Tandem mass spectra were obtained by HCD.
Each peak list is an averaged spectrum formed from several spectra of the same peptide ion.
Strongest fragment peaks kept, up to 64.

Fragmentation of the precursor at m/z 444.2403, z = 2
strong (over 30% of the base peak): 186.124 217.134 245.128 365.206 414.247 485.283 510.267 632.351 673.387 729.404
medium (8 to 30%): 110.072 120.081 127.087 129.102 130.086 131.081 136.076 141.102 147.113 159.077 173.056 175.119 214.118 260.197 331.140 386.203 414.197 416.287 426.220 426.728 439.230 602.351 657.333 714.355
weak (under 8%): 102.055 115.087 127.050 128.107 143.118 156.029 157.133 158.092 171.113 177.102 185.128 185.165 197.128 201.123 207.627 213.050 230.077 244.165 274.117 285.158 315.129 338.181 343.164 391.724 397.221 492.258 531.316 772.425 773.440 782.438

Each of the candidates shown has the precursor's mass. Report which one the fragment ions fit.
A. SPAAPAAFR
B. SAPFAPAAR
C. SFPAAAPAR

B

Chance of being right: 99%
Fragment annotation: 120.081 (F immonium) | 131.081 (a2) | 158.092 (y1-NH3) | 159.077 (b2) | 175.119 (y1) | 207.627 (y4++) | 365.206 (y7++) | 397.221 (y4-NH3) | 414.247 (y4) | 485.283 (y5) | 632.351 (y6) | 729.404 (y7)